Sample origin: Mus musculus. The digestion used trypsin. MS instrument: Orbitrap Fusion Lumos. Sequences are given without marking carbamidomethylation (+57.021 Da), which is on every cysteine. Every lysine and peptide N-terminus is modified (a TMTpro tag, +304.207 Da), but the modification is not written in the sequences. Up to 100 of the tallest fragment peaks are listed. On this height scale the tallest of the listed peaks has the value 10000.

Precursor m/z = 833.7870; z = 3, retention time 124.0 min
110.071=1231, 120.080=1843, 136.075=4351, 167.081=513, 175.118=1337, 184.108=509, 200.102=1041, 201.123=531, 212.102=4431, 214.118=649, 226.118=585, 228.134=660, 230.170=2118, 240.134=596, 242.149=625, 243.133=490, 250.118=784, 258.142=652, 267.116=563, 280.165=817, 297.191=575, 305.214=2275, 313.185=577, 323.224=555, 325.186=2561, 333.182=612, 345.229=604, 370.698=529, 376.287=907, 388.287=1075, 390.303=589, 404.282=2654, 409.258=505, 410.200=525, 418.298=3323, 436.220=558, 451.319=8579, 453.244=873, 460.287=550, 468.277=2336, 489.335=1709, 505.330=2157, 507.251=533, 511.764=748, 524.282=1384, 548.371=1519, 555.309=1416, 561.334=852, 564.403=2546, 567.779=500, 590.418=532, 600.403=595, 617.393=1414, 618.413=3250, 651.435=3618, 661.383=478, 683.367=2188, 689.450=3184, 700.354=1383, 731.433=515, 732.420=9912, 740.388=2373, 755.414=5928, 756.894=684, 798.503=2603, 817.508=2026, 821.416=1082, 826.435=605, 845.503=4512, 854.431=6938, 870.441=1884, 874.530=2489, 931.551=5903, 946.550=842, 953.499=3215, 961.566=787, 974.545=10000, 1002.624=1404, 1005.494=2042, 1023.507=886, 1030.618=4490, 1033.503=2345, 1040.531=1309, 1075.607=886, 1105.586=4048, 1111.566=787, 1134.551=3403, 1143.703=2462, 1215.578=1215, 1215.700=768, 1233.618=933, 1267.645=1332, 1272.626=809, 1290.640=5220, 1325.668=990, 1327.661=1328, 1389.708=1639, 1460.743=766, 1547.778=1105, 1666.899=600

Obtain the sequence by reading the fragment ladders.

From precursor m/z 833.7870 and charge 3+, the neutral mass comes to 2498.339 Da.

y ions in order from the C-terminus, measured from water plus a proton (19.018):
y1 451.319: +432.301 = K(+304.21)
y2 564.403: +113.084 = L/I
y3 651.435: +87.032 = S
y4 798.503: +147.068 = F
y5 961.566: +163.063 = Y
y6 1075.607: +114.041 = N
The gap from the last y ion to the whole peptide (MH+) is 1423.74, which corresponds to a stretch of undetermined residues

The b-ion series, read from the N-terminus, with a start of 1.007 (one proton):
b1 418.298: +417.291 = L/I with the terminal +304.21
b2 489.335: +71.037 = A
b3 617.393: +128.058 = Q
b4 732.420: +115.027 = D
b5 845.503: +113.083 = L/I
b6 974.545: +129.042 = E
b7 1105.586: +131.041 = M
b9 1325.668: +220.082 = maybe G + Y; order not shown

From b 1325.668, y 1075.607 and the neutral mass: 99.08 = V

These steps get as far as LAQDLEM[gap 220.082]VNYFSLK, leaving the gaps open. Read L as L or I.

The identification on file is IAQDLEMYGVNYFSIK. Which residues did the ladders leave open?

YG weighs 220.085, for the gap of 220.082.
Peptide mass: 2498.338 Da (calculated).

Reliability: 99%
Assignments: {"974.545": "b6", "732.420": "b4", "451.319": "y1", "845.503": "b5", "136.075": "Imm-Y", "1105.586": "b7", "651.435": "y3", "418.298": "b1", "798.503": "y4", "564.403": "y2", "305.214": "tag ion", "817.508": "a5", "120.080": "Imm-F", "489.335": "b2", "617.393": "b3", "1325.668": "b9", "1075.607": "y6", "946.550": "a6", "961.566": "y5", "390.303": "a1"}